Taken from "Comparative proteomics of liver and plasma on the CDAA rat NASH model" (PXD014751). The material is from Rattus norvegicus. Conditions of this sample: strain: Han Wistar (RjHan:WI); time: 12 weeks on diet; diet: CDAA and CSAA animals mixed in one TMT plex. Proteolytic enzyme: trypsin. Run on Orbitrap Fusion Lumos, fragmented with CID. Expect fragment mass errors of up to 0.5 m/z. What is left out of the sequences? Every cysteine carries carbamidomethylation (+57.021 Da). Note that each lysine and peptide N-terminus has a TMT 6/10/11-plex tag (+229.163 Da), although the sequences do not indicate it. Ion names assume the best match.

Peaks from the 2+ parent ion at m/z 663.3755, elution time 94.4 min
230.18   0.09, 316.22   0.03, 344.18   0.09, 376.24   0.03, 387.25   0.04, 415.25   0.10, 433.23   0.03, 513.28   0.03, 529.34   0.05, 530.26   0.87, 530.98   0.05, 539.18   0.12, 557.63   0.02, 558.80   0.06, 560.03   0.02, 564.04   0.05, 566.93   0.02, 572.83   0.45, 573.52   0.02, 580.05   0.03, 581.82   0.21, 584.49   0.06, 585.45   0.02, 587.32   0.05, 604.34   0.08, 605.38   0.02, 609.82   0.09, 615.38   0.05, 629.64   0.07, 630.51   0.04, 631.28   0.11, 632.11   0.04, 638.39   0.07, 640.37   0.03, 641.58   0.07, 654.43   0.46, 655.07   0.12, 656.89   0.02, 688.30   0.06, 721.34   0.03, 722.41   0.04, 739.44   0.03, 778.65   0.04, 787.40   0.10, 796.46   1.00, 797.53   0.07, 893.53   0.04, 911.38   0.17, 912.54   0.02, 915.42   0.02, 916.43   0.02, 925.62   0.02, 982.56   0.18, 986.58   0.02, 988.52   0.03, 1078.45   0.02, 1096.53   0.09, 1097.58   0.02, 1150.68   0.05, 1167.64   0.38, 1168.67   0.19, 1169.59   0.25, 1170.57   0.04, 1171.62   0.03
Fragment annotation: 539.18: y2 +KY; 638.39: y3 +V; 739.44: y4 +T; 796.46: y5 +G; 911.38: y6 +D; 982.56: y7 +A; 344.18: b1 +N; 415.25: b2 +A; 530.26: b3 +D; 587.32: b4 +G; 688.30: b5 +T; 787.40: b6 +V; 572.83: b7^2 +K; 721.34: y4-H2O; 722.41: y4-NH3; 893.53: y6-H2O; 513.28: b3-NH3; 316.22: a1; 387.25: a2; 654.43: precursor-H2O^2; 797.53: y5 isotope; 912.54: y6 isotope
Assignment: NADGTVKY, 0.99
Modifications: only the fixed ones; Calculated mass: 1324.7393 Da; Error: -2.1 ppm; Bonds covered: 7 of 7; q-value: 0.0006; Observed mass: 1324.736 Da